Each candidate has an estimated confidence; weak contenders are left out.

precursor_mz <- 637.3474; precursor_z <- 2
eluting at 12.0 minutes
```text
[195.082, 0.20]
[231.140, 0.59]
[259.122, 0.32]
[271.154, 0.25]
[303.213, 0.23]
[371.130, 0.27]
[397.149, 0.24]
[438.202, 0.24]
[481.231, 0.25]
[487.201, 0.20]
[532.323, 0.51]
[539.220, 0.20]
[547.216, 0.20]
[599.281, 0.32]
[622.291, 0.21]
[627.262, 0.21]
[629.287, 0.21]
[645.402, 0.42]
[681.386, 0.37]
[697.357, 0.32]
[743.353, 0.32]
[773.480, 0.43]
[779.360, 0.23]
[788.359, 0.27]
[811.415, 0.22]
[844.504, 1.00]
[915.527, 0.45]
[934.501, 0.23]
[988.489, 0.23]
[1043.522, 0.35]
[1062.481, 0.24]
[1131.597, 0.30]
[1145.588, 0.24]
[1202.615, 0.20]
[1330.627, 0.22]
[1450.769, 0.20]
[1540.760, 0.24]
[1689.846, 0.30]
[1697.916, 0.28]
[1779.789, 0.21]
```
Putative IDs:
1) AADTAAQITQRK | secure, 99%
Modified residues: none | Chemical formula: C52H92N18O19 | Monoisotopic mass: 1272.6786 Da | Precursor error: +1.3 ppm | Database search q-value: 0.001 | Residues whose order the peaks leave open: D3-T4, A6-Q7, T9-Q10, R11-K12
Annotation:
| m/z | ion |
|---|---|
| 303.213 | y2 |
| 532.323 | y4 |
| 629.287 | b7 |
| 645.402 | y5 |
| 844.504 | y7 |
| 915.527 | y8 |
| 1131.597 | y10 |

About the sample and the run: Species of origin: Homo sapiens. Was there a digestion step? No, the peptides were measured without protease treatment. Run on TripleTOF 5600.